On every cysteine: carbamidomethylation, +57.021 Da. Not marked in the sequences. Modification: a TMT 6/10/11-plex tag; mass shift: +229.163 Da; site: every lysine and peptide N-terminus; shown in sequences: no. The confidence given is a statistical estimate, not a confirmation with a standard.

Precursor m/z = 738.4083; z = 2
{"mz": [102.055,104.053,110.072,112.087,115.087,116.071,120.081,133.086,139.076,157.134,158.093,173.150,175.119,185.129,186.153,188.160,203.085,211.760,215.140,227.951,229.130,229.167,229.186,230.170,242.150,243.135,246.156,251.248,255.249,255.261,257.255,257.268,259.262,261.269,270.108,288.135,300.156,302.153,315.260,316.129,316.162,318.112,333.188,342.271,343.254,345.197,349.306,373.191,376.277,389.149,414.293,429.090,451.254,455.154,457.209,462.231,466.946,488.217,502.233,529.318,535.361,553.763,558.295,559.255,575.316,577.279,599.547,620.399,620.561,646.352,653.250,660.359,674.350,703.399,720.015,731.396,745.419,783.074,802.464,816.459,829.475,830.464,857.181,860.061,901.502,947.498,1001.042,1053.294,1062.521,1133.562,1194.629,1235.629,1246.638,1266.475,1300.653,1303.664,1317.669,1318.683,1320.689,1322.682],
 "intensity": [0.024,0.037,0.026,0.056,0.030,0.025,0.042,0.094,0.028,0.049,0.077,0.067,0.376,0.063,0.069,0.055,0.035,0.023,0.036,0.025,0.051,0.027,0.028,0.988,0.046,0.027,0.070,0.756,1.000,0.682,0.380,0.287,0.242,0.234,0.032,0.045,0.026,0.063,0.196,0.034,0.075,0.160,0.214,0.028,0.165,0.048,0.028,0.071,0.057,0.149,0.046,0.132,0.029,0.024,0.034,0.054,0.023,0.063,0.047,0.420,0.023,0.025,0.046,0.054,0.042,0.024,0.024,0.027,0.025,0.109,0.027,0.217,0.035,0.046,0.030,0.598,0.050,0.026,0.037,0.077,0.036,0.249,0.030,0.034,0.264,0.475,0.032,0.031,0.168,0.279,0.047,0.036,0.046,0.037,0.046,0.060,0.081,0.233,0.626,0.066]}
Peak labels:
y1 +R	175.119
y2 +A	246.156
y3 +S	333.188
y4 +E	462.231
y5 +I	575.316
y6 +A	646.352
y7 +V	745.419
y8 +A	816.459
y9 +M	947.498
y10 +D	1062.521
y11 +A	1133.562
b1 +L	343.254
b2 +A	414.293
b3 +D	529.318
b4 +M	660.359
b5 +A	731.396
b6 +V	830.464
b7 +A	901.502
y1-NH3	158.093
y2-NH3	229.130
y3-NH3	316.162
a1	315.260
a5	703.399
int(AVA)	242.150
int(MAV)	302.153
int(ADM)	318.112
int(MAVA)	373.191
int(ADMA)	389.149
imm(E)	102.055
imm(M)	104.053
imm(R-NH3)	112.087
intact tag	230.170
Proposed sequence: LADMAVAIESAR, 0.99
Monoisotopic mass: 1474.8017 Da | Precursor error: +0.3 ppm | Explained intensity: 46% | Residues the ladder does not order: none

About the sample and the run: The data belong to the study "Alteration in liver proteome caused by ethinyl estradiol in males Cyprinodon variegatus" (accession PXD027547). Sample origin: Cyprinodon variegatus. The sample: run type: fraction series; material: liver; sex: male; TMT mix: 5 ethinyl estradiol 100 ng/L pools and 5 solvent control (DMSO) pools; time: 7 days exposure. Enzyme used for proteolysis: trypsin. Instrument | LTQ Orbitrap Elite.